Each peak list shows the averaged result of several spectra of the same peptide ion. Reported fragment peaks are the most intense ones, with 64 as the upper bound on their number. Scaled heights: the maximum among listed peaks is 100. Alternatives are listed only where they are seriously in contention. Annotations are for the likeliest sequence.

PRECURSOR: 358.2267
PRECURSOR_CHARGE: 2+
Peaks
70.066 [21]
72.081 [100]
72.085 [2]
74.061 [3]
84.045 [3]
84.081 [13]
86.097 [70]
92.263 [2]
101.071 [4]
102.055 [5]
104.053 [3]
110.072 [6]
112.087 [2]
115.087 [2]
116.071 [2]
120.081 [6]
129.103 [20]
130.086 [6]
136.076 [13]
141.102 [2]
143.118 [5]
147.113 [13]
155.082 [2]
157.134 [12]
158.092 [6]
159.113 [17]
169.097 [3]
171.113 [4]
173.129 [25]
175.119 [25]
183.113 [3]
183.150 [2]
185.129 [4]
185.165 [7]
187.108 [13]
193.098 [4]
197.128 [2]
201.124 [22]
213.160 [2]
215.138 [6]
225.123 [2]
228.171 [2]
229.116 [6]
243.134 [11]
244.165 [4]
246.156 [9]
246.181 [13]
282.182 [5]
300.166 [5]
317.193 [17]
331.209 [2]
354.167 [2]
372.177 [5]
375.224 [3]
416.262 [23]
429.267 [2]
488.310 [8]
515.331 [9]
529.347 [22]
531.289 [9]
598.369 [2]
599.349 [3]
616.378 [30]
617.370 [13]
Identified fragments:
y1: 175.119
y2: 246.156
y3: 317.193
y4: 416.262
y5: 529.347
y6: 616.378
b2: 187.108
y1-NH3: 158.092
y3-NH3: 300.166
y6-H2O: 598.369
y6-NH3: 599.349
b2-H2O: 169.097
b3-H2O: 282.182
a2: 159.113
int. VA-CO: 143.118
int. VA: 171.113
int. SL-CO: 173.129
int. SL-H2O: 183.113
int. LV-CO: 185.165
int. SL: 201.124
int. LV: 213.160
V immonium: 72.081
L/I immonium: 86.097
R-NH3 immonium: 112.087
Sequences that fit: {"VSLVAAR": "firm, 99%"}
Modified residues: none | Calculated mass: 714.4388 Da | Protein match: Dihydrofolate synthase/folylpolyglutamate synthase (folC, P08192) | Species: Escherichia coli

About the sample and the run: The sample was taken from Escherichia coli. Ions fragmented via HCD.